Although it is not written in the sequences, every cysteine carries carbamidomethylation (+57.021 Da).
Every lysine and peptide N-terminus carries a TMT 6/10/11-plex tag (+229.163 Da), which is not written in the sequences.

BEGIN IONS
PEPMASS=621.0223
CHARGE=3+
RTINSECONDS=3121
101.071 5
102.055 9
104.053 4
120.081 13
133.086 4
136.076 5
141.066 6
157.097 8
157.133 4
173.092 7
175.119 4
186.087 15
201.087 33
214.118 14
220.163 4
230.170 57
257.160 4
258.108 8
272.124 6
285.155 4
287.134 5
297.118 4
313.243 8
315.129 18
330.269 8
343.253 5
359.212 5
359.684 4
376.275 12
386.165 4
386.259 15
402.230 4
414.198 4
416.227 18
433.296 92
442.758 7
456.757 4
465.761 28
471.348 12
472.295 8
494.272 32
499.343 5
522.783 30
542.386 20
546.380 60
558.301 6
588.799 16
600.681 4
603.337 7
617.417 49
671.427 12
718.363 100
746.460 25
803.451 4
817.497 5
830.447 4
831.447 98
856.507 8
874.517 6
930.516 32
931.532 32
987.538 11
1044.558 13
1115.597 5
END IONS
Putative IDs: {"ELMDIVGGAEALKG": "confident, 99%"}
Mods: only the fixed ones
Share of listed intensity explained: 74%
Bond coverage: 12 of 13
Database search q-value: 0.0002
Organism: Oceanidesulfovibrio marinus
Neutral mass: 1860.045 Da
Order taken from the database: K13-G14
Ions assigned:
  102.055 E immonium
  104.053 M immonium
  157.097 internal VG
  173.092 internal AE-28
  186.087 internal GGA
  201.087 internal AE
  214.118 internal VGG
  230.170 whole tag
  258.108 internal GAE
  272.124 internal AEA
  285.155 internal VGGA
  315.129 internal GGAE
  359.212 b(1)
  433.296 y(2)
  471.348 internal LK
  472.295 b(2)
  542.386 internal ALK
  546.380 y(3)
  603.337 b(3)
  617.417 y(4)
  671.427 internal EALK
  718.363 b(4)
  746.460 y(5)
  803.451 a(5)
  817.497 y(6)
  831.447 b(5)
  856.507 y(7)-18
  874.517 y(7)
  930.516 b(6)
  931.532 y(8)
  987.538 b(7)
  1044.558 b(8)
  1115.597 b(9)

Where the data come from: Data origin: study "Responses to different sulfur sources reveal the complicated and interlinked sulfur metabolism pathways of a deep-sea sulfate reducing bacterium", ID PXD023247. The sample under study is from Oceanidesulfovibrio marinus. The proteins were cleaved with trypsin. Instrument: Q Exactive Plus (fragmentation by HCD).